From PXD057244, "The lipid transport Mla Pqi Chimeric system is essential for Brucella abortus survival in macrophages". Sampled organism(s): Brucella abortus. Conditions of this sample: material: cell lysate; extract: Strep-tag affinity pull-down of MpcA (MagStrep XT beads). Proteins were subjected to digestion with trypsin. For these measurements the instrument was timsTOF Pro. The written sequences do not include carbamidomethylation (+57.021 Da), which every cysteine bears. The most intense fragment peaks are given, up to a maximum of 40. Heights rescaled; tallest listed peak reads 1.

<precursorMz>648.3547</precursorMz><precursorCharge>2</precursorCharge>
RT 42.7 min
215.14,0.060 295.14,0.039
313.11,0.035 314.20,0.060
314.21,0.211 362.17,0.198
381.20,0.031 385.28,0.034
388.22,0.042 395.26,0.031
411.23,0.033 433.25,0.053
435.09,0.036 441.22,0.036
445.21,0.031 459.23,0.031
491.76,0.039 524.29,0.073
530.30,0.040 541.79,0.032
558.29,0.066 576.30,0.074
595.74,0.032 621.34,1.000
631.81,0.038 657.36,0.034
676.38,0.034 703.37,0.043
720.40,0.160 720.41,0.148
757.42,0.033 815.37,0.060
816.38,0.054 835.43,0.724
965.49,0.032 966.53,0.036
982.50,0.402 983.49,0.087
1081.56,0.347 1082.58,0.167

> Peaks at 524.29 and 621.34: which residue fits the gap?
The peaks are 97.05 apart, matching proline (P) with residue mass 97.05.

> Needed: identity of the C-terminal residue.
Arginine, i.e. R.

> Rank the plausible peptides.
  TLVFDVPTTFR [0.99]

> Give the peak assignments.
* 524.29 = y4
* 621.34 = y5
* 720.40 = y6
* 835.43 = y7
* 982.50 = y8
* 491.76 = y8++
* 1081.56 = y9
* 215.14 = b2
* 314.21 = b3
* 576.30 = b5
* 703.37 = y6-NH3
* 965.49 = y8-NH3
* 558.29 = b5-H2O
* 657.36 = b6-H2O
* 362.17 = int VFD
* 459.23 = int FDVP